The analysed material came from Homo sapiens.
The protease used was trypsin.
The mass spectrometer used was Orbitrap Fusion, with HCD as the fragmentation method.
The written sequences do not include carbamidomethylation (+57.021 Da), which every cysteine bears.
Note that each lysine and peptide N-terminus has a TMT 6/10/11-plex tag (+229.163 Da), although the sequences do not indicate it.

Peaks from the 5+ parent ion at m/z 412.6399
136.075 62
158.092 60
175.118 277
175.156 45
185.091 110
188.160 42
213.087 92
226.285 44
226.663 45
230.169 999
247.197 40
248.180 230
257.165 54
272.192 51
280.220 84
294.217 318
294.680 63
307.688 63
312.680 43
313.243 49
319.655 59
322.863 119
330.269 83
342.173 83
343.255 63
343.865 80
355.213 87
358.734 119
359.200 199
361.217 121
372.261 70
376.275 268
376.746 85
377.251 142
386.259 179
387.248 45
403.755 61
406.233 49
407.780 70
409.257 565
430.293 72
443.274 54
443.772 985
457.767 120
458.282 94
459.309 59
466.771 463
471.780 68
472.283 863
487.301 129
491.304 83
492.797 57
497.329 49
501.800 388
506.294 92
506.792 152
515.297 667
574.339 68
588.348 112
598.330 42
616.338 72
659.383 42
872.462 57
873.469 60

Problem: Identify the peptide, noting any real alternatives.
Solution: KPSDGSPDTKPSR
Match confidence: 0.99
Could also be: none close

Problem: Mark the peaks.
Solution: 175.12 -> y1 | 359.20 -> y3 | 358.73 -> y4++ | 409.26 -> y5++ | 466.77 -> y6++ | 515.30 -> y7++ | 343.87 -> y7+++ | 294.22 -> b1++ | 386.26 -> b3++ | 443.77 -> b4++ | 472.28 -> b5++ | 158.09 -> y1-NH3 | 342.17 -> y3-NH3 | 457.77 -> y6-H2O++ | 506.29 -> y7-H2O++ | 377.25 -> b3-H2O++ | 506.79 -> b6-H2O++ | 185.09 -> internal PS | 213.09 -> internal PD | 459.31 -> internal TK | 574.34 -> internal DTK | 230.17 -> intact tag

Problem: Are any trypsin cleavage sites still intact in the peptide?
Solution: No, none.

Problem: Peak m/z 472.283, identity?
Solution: m/z 472.283 is identified as b5++, representing the first 5 residues (KPSDG), charge 2+.

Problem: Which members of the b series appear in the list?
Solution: b1, b3, b4 and b5.